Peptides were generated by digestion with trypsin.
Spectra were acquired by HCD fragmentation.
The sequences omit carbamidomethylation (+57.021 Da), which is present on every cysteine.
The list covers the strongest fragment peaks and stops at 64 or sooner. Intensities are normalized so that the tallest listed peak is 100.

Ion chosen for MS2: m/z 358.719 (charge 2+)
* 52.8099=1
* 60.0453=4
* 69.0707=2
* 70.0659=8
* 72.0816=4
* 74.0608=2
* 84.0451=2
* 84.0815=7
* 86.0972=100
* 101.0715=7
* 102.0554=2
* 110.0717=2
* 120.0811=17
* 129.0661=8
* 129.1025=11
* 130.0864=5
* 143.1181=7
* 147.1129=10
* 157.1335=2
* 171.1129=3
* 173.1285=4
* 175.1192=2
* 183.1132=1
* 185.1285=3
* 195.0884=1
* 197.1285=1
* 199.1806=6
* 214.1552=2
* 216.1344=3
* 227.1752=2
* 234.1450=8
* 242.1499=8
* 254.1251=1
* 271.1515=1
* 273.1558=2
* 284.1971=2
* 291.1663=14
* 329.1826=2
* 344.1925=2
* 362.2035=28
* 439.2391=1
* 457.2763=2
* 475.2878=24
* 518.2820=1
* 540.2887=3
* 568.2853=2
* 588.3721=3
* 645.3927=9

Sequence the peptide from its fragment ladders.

The precursor's neutral mass is 715.423 Da, given m/z 358.719 and charge 2+.

The y-ion series, read from the C-terminus, with a start of 19.018 (water plus a proton):
y1 147.1129: +128.0951 = K
y2 234.1450: +87.0321 = S
y3 291.1663: +57.0213 = G
y4 362.2035: +71.0372 = A
y5 475.2878: +113.0843 = L/I
y6 588.3721: +113.0843 = L/I
y7 645.3927: +57.0206 = G
Final y -> MH+: 71.04 = A

In the b series, reading runs from the N-terminus and begins at a proton (1.007):
b ion 129.0661: +128.0588 = a gap, perhaps Q, or A + G
b ion 242.1499: +113.0838 = L/I

The peptide AGIIAGSK is the match, with a theoretical mass of 715.423 Da. The steps do not tell L from I, so the letters chosen there are not shown by the ladders.

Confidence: 99%
Fragment matches: 147.11 (y1) | 234.15 (y2) | 291.17 (y3) | 362.20 (y4) | 475.29 (y5) | 588.37 (y6) | 645.39 (y7) | 129.07 (b2) | 242.15 (b3) | 129.10 (y1-H2O) | 130.09 (y1-NH3) | 216.13 (y2-H2O) | 273.16 (y3-H2O) | 344.19 (y4-H2O) | 457.28 (y5-H2O) | 101.07 (a2) | 214.16 (a3) | 143.12 (internal-GI-CO) | 157.13 (internal-IA-CO) | 171.11 (internal-GI) | 185.13 (internal-IA) | 199.18 (internal-II-CO) | 227.18 (internal-II) | 284.20 (internal-GII) | 329.18 (internal-IAGS) | 60.05 (immonium S) | 84.08 (immonium K-NH3) | 86.10 (immonium L/I)